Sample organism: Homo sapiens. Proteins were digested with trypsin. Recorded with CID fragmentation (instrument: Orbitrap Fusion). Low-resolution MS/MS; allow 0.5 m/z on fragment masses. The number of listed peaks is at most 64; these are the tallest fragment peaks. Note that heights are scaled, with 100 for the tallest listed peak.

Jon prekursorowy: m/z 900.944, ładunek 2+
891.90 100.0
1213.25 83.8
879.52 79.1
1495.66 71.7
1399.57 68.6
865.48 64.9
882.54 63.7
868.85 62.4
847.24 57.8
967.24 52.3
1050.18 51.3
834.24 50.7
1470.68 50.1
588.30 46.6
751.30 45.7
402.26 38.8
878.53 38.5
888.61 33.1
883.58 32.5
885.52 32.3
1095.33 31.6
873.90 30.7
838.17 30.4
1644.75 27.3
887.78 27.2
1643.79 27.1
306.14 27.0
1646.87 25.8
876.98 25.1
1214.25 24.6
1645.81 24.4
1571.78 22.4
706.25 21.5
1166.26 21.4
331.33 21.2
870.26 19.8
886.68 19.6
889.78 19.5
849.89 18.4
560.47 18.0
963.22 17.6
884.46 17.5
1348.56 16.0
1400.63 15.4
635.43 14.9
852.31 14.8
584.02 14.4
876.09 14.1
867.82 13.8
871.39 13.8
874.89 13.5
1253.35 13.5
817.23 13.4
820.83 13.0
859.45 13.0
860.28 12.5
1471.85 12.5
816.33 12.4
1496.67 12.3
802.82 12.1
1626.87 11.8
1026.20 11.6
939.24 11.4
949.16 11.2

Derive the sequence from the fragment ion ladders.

The 2+ precursor at m/z 900.944 corresponds to a neutral mass of 1799.873 Da.

From a start of water plus a proton (19.018), the y ions read from the C-terminal end:
y2 306.14: +287.12 = a gap, perhaps M + R, or T + W
y ion 635.43: +329.29 = a gap (residues unknown)
y ion 706.25: +70.82 = A
y ion 834.24: +127.99 = Q
y ion 963.22: +128.98 = E
y ion 1050.18: +86.96 = S
y ion 1213.25: +163.07 = Y
y ion 1399.57: +186.32 = W
y ion 1470.68: +71.11 = A
Difference between MH+ and the last y ion: 330.20 = T with the terminal +229.16

b ions: N-terminus first, starting mass one proton (1.007):
b1 331.33: +330.32 = T with the terminal +229.16
b2 402.26: +70.93 = A
b3 588.30: +186.04 = W
b4 751.30: +163.00 = Y
b5 838.17: +86.87 = S
b6 967.24: +129.07 = E
b7 1095.33: +128.09 = Q
b8 1166.26: +70.93 = A
b9 1253.35: +87.09 = S
b11 1495.66: +242.31 = a gap, perhaps E + L/I, or N + Q
b12 1626.87: +131.21 = M
Between the last b ion and the whole peptide (MH+ - H2O): 156.00 = R

Putting the steps together: (tmt)-TAWYSEQAS[gap 242.31]MR. This is not a full sequence.

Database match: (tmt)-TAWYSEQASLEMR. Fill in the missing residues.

LE weighs 242.127, for the gap of 242.31.
The whole peptide comes to 1799.872 Da, against 1799.873 measured.

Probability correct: 0.99
Fragment ions: 306.14 is y2 +MR | 635.43 is y5 +SLE | 706.25 is y6 +A | 834.24 is y7 +Q | 963.22 is y8 +E | 1050.18 is y9 +S | 1213.25 is y10 +Y | 1399.57 is y11 +W | 1470.68 is y12 +A | 331.33 is b1 +(tmt)-T | 402.26 is b2 +A | 588.30 is b3 +W | 751.30 is b4 +Y | 838.17 is b5 +S | 967.24 is b6 +E | 1095.33 is b7 +Q | 1166.26 is b8 +A | 1253.35 is b9 +S | 1495.66 is b11 +LE | 1626.87 is b12 +M | 816.33 is y7-18 | 817.23 is y7-17 | 1348.56 is b10-18 | 891.90 is precursor-18^2 | 1214.25 is y10 13C | 1400.63 is y11 13C | 1471.85 is y12 13C | 1496.67 is b11 13C